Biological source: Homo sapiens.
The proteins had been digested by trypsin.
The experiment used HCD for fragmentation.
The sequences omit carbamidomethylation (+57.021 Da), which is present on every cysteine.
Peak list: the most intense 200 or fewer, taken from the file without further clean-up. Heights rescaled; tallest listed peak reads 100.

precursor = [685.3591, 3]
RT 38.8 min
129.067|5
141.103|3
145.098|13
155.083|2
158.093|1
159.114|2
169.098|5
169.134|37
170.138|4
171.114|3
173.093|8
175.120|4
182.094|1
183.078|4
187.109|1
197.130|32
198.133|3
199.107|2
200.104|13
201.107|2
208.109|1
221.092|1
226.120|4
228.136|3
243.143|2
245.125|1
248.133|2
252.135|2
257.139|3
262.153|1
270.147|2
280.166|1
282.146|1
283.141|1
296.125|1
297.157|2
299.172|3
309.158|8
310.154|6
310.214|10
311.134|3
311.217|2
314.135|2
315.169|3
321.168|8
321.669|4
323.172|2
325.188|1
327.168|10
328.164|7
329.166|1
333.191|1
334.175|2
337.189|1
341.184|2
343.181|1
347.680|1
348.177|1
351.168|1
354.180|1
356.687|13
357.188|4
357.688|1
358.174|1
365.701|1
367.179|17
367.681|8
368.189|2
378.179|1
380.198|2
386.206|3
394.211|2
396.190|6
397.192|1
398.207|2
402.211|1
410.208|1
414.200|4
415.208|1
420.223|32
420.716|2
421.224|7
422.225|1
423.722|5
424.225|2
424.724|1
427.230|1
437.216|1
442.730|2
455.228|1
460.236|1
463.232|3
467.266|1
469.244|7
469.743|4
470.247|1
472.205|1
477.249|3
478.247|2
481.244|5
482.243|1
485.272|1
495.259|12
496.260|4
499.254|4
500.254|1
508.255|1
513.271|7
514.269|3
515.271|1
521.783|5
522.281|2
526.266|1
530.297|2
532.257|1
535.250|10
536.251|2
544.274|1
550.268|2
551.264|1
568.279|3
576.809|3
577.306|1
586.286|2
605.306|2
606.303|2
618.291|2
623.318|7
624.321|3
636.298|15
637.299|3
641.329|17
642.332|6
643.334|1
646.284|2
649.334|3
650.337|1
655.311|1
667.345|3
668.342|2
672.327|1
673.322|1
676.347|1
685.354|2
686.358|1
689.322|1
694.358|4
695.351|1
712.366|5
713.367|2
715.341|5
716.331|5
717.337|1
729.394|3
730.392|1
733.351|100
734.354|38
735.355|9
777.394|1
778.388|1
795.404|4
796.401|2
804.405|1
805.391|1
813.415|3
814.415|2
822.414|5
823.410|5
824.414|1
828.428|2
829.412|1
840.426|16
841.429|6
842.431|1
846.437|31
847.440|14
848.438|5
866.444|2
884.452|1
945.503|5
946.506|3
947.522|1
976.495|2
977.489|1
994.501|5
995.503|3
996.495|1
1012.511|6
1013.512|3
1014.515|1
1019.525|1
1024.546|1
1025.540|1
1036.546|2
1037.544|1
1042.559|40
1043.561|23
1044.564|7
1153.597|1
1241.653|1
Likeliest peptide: TAPAGTSVQAQPVLPTDSASR, 99%
Mods: none
Elemental formula: C86H144N26O32
Error: +5.6 ppm
Intensity explained: 72%
Bond coverage: 18 of 20
Protein's organism: Homo sapiens
Peak identities:
129.067 → int AG
141.103 → int AP-CO
145.098 → a2
155.083 → b2-H2O
158.093 → y1-NH3
159.114 → int SV-CO
169.098 → int AP
169.134 → int PV-CO
170.138 → int PV-CO isotope
171.114 → int PT-CO
173.093 → b2
175.120 → y1
187.109 → int SV
197.130 → int PV
198.133 → int PV isotope
199.107 → int PT
200.104 → int QA
201.107 → int QA isotope
226.120 → int QP
228.136 → int VQ
245.125 → y2-NH3
252.135 → b3-H2O
262.153 → y2
270.147 → b3
296.125 → int PTD-H2O
297.157 → int AQP
299.172 → int VQA
310.214 → int PVL
311.217 → int PVL isotope
314.135 → int PTD
315.169 → int SVQ
323.172 → b4-H2O
325.188 → int QPV
327.168 → int PAGT
328.164 → int QAQ
329.166 → int QAQ isotope
333.191 → y3
341.184 → b4
358.174 → y7-H2O^2
367.179 → y7^2
367.681 → y7^2 isotope
380.198 → b5-H2O
386.206 → int SVQA
398.207 → b5
402.211 → y4-H2O
414.200 → int PAGTS
420.223 → y4
421.224 → y4 isotope
422.225 → y4 2nd isotope
423.722 → y8^2
424.225 → y8^2 isotope
424.724 → y8^2 2nd isotope
427.230 → int VQAQ
472.205 → int PTDSA
481.244 → b6-H2O
482.243 → b6-H2O isotope
499.254 → b6
500.254 → b6 isotope
513.271 → y10-NH3^2
521.783 → y10^2
522.281 → y10^2 isotope
535.250 → y5
536.251 → y5 isotope
568.279 → b7-H2O
576.809 → y11-H2O^2
577.306 → y11-H2O^2 isotope
586.286 → b7
618.291 → y6-H2O
636.298 → y6
637.299 → y6 isotope
667.345 → b8-H2O
685.354 → precursor^3
715.341 → y7-H2O
716.331 → y7-NH3
717.337 → y7-NH3 isotope
733.351 → y7
734.354 → y7 isotope
735.355 → y7 2nd isotope
795.404 → b9-H2O
796.401 → b9-H2O isotope
813.415 → b9
814.415 → b9 isotope
828.428 → y8-H2O
829.412 → y8-NH3
846.437 → y8
847.440 → y8 isotope
848.438 → y8 2nd isotope
866.444 → b10-H2O
884.452 → b10
945.503 → y9
946.506 → y9 isotope
994.501 → b11-H2O
995.503 → b11-H2O isotope
1012.511 → b11
1013.512 → b11 isotope
1014.515 → b11 2nd isotope
1024.546 → y10-H2O
1025.540 → y10-NH3
1042.559 → y10
1043.561 → y10 isotope
1044.564 → y10 2nd isotope
1153.597 → y11-NH3
1241.653 → y12